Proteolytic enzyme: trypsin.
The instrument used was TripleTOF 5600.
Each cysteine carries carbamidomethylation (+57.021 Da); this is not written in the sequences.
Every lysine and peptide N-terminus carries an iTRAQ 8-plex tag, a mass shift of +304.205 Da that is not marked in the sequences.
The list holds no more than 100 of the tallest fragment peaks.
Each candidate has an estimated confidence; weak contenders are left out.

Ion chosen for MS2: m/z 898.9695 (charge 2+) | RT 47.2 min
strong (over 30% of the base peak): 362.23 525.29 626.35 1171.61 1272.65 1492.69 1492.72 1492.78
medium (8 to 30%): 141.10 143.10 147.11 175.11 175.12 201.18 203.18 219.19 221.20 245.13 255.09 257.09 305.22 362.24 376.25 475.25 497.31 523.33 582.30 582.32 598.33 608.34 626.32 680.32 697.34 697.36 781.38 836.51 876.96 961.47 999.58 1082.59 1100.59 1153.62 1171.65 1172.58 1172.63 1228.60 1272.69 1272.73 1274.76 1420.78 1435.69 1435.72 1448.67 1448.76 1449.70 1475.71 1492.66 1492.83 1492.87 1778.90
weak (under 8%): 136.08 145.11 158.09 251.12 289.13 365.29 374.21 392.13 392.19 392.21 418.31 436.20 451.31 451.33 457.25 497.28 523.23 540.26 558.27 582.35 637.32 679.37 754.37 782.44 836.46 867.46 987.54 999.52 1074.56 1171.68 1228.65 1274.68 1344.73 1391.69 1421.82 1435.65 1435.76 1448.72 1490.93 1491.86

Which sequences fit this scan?
GYTPIYTPFFMR, almost certain, 99%

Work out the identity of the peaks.
136.08 Imm-Y | 158.09 y1-17 | 289.13 y2-17 | 362.24 b1 | 374.21 int PIY | 436.20 y3-17 | 497.31 a2 | 525.29 b2 | 608.34 b3-18 | 626.35 b3 | 680.32 y5-17 | 697.34 y5 | 781.38 y6-17 | 961.47 y7 | 1074.56 y8 | 1082.59 b7-18 | 1100.59 b7 | 1153.62 y9-18 | 1171.61 y9 | 1272.65 y10 | 1344.73 b9 | 1435.72 y11

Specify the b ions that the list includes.
b1, b2, b3, b7 and b9.

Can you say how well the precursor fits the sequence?
Expected m/z 898.9710; deviation -1.7 ppm.

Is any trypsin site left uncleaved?
Zero missed sites.